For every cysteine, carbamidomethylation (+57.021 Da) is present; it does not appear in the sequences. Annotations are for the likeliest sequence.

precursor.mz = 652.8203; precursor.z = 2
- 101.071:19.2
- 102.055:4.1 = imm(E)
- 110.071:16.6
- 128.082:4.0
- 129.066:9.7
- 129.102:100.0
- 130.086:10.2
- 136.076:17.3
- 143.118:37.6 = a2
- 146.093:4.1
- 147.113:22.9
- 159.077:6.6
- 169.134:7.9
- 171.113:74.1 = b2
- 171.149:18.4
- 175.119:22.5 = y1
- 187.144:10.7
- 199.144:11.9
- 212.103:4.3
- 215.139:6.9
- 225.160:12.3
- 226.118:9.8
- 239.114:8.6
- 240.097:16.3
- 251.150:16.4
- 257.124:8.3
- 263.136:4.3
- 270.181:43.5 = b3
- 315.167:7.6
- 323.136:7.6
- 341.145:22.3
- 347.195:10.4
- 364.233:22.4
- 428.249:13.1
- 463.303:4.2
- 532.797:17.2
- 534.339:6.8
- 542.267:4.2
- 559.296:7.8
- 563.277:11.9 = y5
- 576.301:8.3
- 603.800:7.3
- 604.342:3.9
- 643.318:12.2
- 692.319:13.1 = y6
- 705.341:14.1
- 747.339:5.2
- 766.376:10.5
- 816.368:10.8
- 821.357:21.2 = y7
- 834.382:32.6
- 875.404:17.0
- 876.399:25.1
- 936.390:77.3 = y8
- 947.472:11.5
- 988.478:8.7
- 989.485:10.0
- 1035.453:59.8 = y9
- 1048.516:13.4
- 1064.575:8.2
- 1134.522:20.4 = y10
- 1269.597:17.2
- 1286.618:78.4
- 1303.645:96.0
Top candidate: AVVVDEESETAR, probability 99%
Formula: C53H89N15O23
Cleavages seen: 7 of 11
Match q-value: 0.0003
From protein: Cullin family profile domain-containing protein (NEMVEDRAFT_v1g191273, A7SM65)
Protein positions: 264-275
Species: Nematostella vectensis

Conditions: The biological source of the sample is Nematostella vectensis. Digestion: trypsin. Measurements were performed with Q Exactive as the instrument. Fragment m/z values are singly charged equivalents where a charge could be assigned, and as recorded otherwise.